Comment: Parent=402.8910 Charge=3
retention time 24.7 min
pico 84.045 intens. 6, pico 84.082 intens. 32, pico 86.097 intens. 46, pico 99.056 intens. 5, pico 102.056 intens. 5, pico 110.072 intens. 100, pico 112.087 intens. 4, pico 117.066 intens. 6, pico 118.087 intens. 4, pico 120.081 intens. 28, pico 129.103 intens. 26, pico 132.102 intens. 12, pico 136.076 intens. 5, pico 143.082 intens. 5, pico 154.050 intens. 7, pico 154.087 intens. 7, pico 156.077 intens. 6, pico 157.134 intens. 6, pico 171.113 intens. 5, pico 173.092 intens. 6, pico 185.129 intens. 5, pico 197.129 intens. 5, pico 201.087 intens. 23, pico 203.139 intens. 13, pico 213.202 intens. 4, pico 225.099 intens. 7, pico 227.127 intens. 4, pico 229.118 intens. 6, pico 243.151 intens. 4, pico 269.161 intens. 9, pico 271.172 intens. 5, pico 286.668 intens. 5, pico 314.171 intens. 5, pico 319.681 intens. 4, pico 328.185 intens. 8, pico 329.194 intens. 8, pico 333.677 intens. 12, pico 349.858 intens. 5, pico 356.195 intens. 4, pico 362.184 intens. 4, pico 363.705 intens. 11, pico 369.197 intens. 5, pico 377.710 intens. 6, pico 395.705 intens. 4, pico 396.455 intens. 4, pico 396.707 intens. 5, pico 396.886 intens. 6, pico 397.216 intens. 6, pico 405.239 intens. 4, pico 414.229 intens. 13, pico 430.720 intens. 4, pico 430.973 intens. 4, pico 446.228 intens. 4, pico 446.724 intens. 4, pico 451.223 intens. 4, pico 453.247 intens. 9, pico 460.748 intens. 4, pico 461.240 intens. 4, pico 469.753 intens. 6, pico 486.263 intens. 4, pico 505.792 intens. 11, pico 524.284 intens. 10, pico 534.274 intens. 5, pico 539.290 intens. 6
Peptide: KRHFNAPSHI 0.99
Modifications: none
Calculated monoisotopic mass: 1205.6418 Da
Mass error: +7.8 ppm
Matched intensity: 53%
Protein match: Large ribosomal subunit protein uL24 (RPL26, P61254)
Location: 16-25
Protein's organism: Homo sapiens
Observed mass: 1205.651 Da
Labelled peaks:
pico 84.045 intens. 6 "n/a", pico 84.082 intens. 32 "imm(K-NH3)", pico 86.097 intens. 46 "imm(L/I)", pico 99.056 intens. 5 "n/a", pico 102.056 intens. 5 "n/a", pico 110.072 intens. 100 "imm(H)", pico 112.087 intens. 4 "imm(R-NH3)", pico 117.066 intens. 6 "n/a", pico 118.087 intens. 4 "n/a", pico 120.081 intens. 28 "imm(F)", pico 129.103 intens. 26 "n/a", pico 132.102 intens. 12 "y1", pico 136.076 intens. 5 "n/a", pico 143.082 intens. 5 "n/a", pico 154.050 intens. 7 "n/a", pico 154.087 intens. 7 "n/a", pico 156.077 intens. 6 "n/a", pico 157.134 intens. 6 "n/a", pico 171.113 intens. 5 "n/a", pico 173.092 intens. 6 "n/a", pico 185.129 intens. 5 "n/a", pico 197.129 intens. 5 "n/a", pico 201.087 intens. 23 "n/a", pico 203.139 intens. 13 "n/a", pico 213.202 intens. 4 "n/a", pico 225.099 intens. 7 "SH internal", pico 227.127 intens. 4 "y4²⁺", pico 229.118 intens. 6 "n/a", pico 243.151 intens. 4 "n/a", pico 269.161 intens. 9 "y2", pico 271.172 intens. 5 "n/a", pico 286.668 intens. 5 "n/a", pico 314.171 intens. 5 "n/a", pico 319.681 intens. 4 "n/a", pico 328.185 intens. 8 "n/a", pico 329.194 intens. 8 "n/a", pico 333.677 intens. 12 "b5-NH3²⁺", pico 349.858 intens. 5 "n/a", pico 356.195 intens. 4 "y3", pico 362.184 intens. 4 "n/a", pico 363.705 intens. 11 "n/a", pico 369.197 intens. 5 "b6-NH3²⁺", pico 377.710 intens. 6 "b6²⁺", pico 395.705 intens. 4 "n/a", pico 396.455 intens. 4 "n/a", pico 396.707 intens. 5 "n/a", pico 396.886 intens. 6 "precursor-H2O³⁺", pico 397.216 intens. 6 "precursor-NH3³⁺", pico 405.239 intens. 4 "b3-NH3", pico 414.229 intens. 13 "n/a", pico 430.720 intens. 4 "n/a", pico 430.973 intens. 4 "n/a", pico 446.228 intens. 4 "n/a", pico 446.724 intens. 4 "n/a", pico 451.223 intens. 4 "n/a", pico 453.247 intens. 9 "y4", pico 460.748 intens. 4 "b8-H2O²⁺", pico 461.240 intens. 4 "b8-NH3²⁺", pico 469.753 intens. 6 "b8²⁺", pico 486.263 intens. 4 "n/a", pico 505.792 intens. 11 "n/a", pico 524.284 intens. 10 "y5", pico 534.274 intens. 5 "n/a", pico 539.290 intens. 6 "n/a"

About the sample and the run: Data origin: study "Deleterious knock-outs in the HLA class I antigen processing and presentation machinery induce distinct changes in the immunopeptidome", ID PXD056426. Sample species: Homo sapiens. No protease digestion was performed before the peptides were measured. Precursors were fragmented using HCD; instrument: Q Exactive HF.